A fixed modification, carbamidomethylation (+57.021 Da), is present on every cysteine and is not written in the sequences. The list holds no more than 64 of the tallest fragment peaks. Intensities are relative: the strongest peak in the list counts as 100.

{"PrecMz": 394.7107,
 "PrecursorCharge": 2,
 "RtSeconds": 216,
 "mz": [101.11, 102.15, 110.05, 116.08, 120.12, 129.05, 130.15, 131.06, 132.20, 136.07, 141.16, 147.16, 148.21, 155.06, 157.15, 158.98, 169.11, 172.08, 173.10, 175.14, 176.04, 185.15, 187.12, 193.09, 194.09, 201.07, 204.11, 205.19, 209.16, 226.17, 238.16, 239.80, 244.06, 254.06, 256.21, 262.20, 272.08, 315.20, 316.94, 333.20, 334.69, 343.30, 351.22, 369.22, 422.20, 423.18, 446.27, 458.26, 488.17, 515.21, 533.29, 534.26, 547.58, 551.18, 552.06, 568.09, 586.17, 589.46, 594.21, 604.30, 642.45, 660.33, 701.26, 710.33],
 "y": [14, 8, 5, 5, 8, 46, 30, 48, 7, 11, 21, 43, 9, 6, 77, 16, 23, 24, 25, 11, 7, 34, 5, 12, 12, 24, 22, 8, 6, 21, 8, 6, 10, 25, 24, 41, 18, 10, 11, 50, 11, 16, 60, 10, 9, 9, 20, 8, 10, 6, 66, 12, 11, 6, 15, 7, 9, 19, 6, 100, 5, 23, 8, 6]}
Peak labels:
- 147.16: y(1) +K
- 262.20: y(2) +D
- 333.20: y(3) +A
- 446.27: y(4) +I
- 533.29: y(5) +S
- 604.30: y(6) +A
- 351.22: y(7)^2 +P
- 185.15: b(2) +SP
- 256.21: b(3) +A
- 343.30: b(4) +S
- 642.45: b(7) +IAD
- 129.05: y(1)-H2O
- 515.21: y(5)-H2O
- 238.16: b(3)-H2O
- 157.15: a(2)
- 315.20: y(3)-H2O or a(4)
- 534.26: y(5) iso1
ID: SPASIADK
Confidence in the match: firm, 99%
Competing matches: -
Modifications: none; Molecular formula: C33H57N9O13; Precursor error: -0.9 ppm; Explained intensity: 50%; Cleavages seen: 7 of 7; Measured neutral mass: 787.407 Da

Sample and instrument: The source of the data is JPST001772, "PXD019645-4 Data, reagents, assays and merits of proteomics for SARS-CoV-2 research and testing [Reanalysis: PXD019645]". Proteolysis: trypsin. The data come from Orbitrap Fusion Lumos. Fragment tolerance: 0.5 m/z.